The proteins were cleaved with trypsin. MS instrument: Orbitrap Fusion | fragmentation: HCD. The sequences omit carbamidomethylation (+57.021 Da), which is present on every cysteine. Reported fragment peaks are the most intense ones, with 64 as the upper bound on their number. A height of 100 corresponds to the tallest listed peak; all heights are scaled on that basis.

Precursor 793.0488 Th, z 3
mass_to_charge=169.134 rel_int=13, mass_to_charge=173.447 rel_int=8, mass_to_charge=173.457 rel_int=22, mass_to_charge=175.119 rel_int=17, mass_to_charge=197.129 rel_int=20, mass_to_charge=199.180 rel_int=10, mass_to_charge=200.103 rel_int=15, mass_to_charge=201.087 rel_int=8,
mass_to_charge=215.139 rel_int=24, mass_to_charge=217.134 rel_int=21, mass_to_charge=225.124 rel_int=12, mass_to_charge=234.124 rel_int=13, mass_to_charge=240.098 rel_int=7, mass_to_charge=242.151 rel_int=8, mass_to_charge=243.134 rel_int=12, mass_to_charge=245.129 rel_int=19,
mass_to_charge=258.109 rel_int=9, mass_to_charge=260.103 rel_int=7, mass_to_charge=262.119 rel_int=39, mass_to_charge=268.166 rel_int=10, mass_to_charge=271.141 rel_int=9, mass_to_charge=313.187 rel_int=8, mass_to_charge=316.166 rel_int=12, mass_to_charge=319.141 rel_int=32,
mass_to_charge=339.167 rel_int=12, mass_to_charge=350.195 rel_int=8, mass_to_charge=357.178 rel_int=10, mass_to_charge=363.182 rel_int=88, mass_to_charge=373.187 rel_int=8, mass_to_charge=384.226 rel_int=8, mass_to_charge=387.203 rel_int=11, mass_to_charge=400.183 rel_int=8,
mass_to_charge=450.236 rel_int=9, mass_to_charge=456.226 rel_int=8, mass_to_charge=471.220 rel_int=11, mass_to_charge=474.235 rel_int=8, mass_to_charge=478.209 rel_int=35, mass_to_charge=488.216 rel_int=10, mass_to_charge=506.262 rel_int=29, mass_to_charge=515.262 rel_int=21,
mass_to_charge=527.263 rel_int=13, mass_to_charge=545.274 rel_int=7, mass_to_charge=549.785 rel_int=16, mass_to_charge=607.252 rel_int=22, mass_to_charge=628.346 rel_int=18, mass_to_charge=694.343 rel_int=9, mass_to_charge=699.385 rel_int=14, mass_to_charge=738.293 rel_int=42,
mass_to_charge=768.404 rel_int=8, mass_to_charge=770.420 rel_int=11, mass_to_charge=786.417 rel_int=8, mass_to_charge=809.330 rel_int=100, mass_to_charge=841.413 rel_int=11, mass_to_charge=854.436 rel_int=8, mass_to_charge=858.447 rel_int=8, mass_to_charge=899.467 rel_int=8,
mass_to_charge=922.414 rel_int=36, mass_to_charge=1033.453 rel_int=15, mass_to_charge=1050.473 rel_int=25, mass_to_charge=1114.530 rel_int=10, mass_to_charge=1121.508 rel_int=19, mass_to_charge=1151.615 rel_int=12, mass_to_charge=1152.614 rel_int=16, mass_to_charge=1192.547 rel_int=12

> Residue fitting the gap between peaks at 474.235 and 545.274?
The interval measures 71.039 and matches alanine (A), residue mass 71.037.

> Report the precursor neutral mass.
2376.125 Da; that is (m/z − 1.00728) times 3.

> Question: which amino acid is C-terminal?
Arginine (R)

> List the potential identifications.
- GTPFAAQIAAEQAAQIAMEN[+0.9840]GMR (prob. 99%)

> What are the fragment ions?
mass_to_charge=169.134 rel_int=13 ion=?, mass_to_charge=173.447 rel_int=8 ion=?, mass_to_charge=173.457 rel_int=22 ion=?, mass_to_charge=175.119 rel_int=17 ion=y(1), mass_to_charge=197.129 rel_int=20 ion=?, mass_to_charge=199.180 rel_int=10 ion=?, mass_to_charge=200.103 rel_int=15 ion=internal AQ, mass_to_charge=201.087 rel_int=8 ion=internal AE,
mass_to_charge=215.139 rel_int=24 ion=?, mass_to_charge=217.134 rel_int=21 ion=internal PF-CO, mass_to_charge=225.124 rel_int=12 ion=?, mass_to_charge=234.124 rel_int=13 ion=?, mass_to_charge=240.098 rel_int=7 ion=internal EQ-H2O, mass_to_charge=242.151 rel_int=8 ion=internal QI, mass_to_charge=243.134 rel_int=12 ion=?, mass_to_charge=245.129 rel_int=19 ion=internal PF,
mass_to_charge=258.109 rel_int=9 ion=internal EQ, mass_to_charge=260.103 rel_int=7 ion=?, mass_to_charge=262.119 rel_int=39 ion=?, mass_to_charge=268.166 rel_int=10 ion=?, mass_to_charge=271.141 rel_int=9 ion=internal AAQ, mass_to_charge=313.187 rel_int=8 ion=internal AQI, mass_to_charge=316.166 rel_int=12 ion=internal PFA, mass_to_charge=319.141 rel_int=32 ion=?,
mass_to_charge=339.167 rel_int=12 ion=?, mass_to_charge=350.195 rel_int=8 ion=?, mass_to_charge=357.178 rel_int=10 ion=?, mass_to_charge=363.182 rel_int=88 ion=y(3), mass_to_charge=373.187 rel_int=8 ion=?, mass_to_charge=384.226 rel_int=8 ion=internal AAQI, mass_to_charge=387.203 rel_int=11 ion=internal PFAA, mass_to_charge=400.183 rel_int=8 ion=internal AAEQ,
mass_to_charge=450.236 rel_int=9 ion=?, mass_to_charge=456.226 rel_int=8 ion=b(5)-H2O, mass_to_charge=471.220 rel_int=11 ion=?, mass_to_charge=474.235 rel_int=8 ion=b(5), mass_to_charge=478.209 rel_int=35 ion=y(4), mass_to_charge=488.216 rel_int=10 ion=?, mass_to_charge=506.262 rel_int=29 ion=?, mass_to_charge=515.262 rel_int=21 ion=internal PFAAQ,
mass_to_charge=527.263 rel_int=13 ion=b(6)-H2O, mass_to_charge=545.274 rel_int=7 ion=b(6), mass_to_charge=549.785 rel_int=16 ion=?, mass_to_charge=607.252 rel_int=22 ion=y(5), mass_to_charge=628.346 rel_int=18 ion=internal PFAAQI, mass_to_charge=694.343 rel_int=9 ion=?, mass_to_charge=699.385 rel_int=14 ion=?, mass_to_charge=738.293 rel_int=42 ion=y(6),
mass_to_charge=768.404 rel_int=8 ion=b(8)-H2O, mass_to_charge=770.420 rel_int=11 ion=?, mass_to_charge=786.417 rel_int=8 ion=b(8), mass_to_charge=809.330 rel_int=100 ion=y(7), mass_to_charge=841.413 rel_int=11 ion=?, mass_to_charge=854.436 rel_int=8 ion=?, mass_to_charge=858.447 rel_int=8 ion=?, mass_to_charge=899.467 rel_int=8 ion=?,
mass_to_charge=922.414 rel_int=36 ion=y(8), mass_to_charge=1033.453 rel_int=15 ion=y(9)-NH3, mass_to_charge=1050.473 rel_int=25 ion=y(9), mass_to_charge=1114.530 rel_int=10 ion=?, mass_to_charge=1121.508 rel_int=19 ion=y(10), mass_to_charge=1151.615 rel_int=12 ion=?, mass_to_charge=1152.614 rel_int=16 ion=?, mass_to_charge=1192.547 rel_int=12 ion=y(11)

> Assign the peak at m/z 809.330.
At m/z 809.330: y(7), corresponding to the last 7 residues (AMENGMR), charge 1+.

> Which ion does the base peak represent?
That's y(7) at m/z 809.330, in other words the last 7 residues (AMENGMR), charge 1+.

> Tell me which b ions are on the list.
b5, b6 and b8.

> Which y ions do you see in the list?
y1, y3, y4, y5, y6, y7, y8, y9, y10 and y11.